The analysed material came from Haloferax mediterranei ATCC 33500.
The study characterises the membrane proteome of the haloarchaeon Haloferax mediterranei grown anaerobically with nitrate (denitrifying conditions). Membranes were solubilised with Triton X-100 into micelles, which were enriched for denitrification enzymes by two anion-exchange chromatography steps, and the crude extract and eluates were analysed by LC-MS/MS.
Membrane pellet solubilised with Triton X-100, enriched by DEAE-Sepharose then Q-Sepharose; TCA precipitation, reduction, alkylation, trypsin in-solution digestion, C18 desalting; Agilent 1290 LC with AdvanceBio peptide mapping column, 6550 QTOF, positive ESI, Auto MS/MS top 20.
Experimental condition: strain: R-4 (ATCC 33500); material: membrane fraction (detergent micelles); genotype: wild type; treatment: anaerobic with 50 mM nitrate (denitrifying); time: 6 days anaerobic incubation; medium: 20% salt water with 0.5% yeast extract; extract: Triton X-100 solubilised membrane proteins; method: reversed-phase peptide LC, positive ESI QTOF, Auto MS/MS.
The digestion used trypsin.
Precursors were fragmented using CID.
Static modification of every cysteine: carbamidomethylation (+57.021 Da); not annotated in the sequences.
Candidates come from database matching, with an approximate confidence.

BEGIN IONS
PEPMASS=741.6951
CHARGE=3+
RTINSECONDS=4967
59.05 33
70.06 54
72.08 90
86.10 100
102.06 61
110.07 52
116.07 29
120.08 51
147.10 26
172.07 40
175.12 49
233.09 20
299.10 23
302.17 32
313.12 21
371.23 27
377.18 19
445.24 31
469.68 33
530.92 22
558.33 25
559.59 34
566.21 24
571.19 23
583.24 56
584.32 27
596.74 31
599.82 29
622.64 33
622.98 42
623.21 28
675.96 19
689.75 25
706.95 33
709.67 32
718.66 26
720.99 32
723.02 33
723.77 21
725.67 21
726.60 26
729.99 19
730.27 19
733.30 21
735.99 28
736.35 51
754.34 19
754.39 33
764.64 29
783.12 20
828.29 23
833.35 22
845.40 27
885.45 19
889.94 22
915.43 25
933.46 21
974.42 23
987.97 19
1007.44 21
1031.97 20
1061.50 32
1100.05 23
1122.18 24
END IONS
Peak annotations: none made
Proposed sequence: unassigned